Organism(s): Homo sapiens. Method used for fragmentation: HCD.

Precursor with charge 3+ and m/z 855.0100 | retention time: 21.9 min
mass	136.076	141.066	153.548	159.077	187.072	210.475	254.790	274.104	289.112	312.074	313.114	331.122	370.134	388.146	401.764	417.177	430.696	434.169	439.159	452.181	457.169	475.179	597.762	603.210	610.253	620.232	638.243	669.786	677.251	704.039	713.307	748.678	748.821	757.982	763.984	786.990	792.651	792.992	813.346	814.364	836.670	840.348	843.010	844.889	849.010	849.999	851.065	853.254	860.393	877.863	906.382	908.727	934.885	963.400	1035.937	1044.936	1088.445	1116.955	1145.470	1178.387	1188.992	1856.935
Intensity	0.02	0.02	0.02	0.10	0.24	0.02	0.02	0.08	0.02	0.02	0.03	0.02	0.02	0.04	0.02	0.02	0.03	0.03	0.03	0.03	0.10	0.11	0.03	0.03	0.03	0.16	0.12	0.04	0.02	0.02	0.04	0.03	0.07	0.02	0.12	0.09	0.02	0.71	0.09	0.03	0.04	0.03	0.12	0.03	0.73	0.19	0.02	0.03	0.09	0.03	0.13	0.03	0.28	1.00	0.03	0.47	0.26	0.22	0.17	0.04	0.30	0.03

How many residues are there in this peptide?
Length: 30 residues.

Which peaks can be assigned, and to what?
y4 (417.177) | y10 (860.393) | y10++ (430.696) | y14++ (597.762) | y16++ (669.786) | y17++ (713.307) | y18++ (748.821) | y19++ (813.346) | y20++ (877.863) | y21++ (906.382) | y22++ (934.885) | y23++ (963.400) | y24++ (1044.936) | y25++ (1088.445) | y26++ (1116.955) | y27++ (1145.470) | y27+++ (763.984) | y28++ (1188.992) | y28+++ (792.992) | b2 (187.072) | b3 (274.104) | b4 (331.122) | b5 (388.146) | b6 (475.179) | b7 (638.243) | y24-H2O++ (1035.937) | b4-H2O (313.114) | b5-H2O (370.134) | b6-H2O (457.169) | b7-H2O (620.232) | b8-H2O (677.251) | a2 (159.077) | prec-H2O+++ (849.010) | internal SGGS (289.112) | imm. Y (136.076)

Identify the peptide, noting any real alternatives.
GESGGSYGGGEEASGSGGGYGGGSGKSSHS
Estimated confidence: very strong
Also possible: none found